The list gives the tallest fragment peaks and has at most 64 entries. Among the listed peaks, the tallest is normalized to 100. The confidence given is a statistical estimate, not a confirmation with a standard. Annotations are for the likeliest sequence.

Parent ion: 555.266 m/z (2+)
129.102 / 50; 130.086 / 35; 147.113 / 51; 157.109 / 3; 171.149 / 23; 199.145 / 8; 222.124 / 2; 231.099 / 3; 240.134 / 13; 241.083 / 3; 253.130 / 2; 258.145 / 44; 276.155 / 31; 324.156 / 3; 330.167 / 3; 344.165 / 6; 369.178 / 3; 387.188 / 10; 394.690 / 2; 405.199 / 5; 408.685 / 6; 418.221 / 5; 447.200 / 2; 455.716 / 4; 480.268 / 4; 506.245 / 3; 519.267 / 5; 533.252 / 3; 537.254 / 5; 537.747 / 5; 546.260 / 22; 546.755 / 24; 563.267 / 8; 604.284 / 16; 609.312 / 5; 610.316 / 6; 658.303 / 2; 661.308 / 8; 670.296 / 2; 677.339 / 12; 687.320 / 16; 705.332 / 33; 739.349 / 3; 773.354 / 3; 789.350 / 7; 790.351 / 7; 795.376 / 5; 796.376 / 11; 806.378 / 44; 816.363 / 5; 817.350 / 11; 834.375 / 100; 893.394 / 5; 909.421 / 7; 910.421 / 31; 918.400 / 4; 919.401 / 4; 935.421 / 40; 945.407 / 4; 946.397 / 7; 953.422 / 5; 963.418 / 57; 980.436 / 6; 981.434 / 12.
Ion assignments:
147.11	y1
276.16	y2
405.20	y3
506.25	y4
563.27	y5
953.42	y8
418.22	b3
604.28	b5
705.33	b6
834.38	b7
963.42	b8
129.10	y1-18
130.09	y1-17
258.15	y2-18
387.19	y3-18
687.32	b6-18
344.17	b6-18^2
816.36	b7-18
817.35	b7-17
408.69	b7-18^2
945.41	b8-18
946.40	b8-17
677.34	a6
806.38	a7
935.42	a8
546.26	prec-18^2
546.76	prec-17^2
231.10	TE internal
Peptide matches:
  RFNEGTEEK, probability 99%
Calculated monoisotopic mass: 1108.5149 Da
Bonds covered: 7 of 8
Source protein: ATP synthase subunit alpha (atp5fa1, Q08BA1)
Protein positions: 230-238
Taxon: Danio rerio
Neutral mass: 1108.517 Da
Order not fixed by the main ion series: F2-N3

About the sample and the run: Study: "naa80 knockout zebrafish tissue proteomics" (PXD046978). The sample was prepared from Danio rerio. The sample: material: gut; genotype: wild type. enzyme=trypsin. Acquired on Orbitrap Exploris 480 with HCD.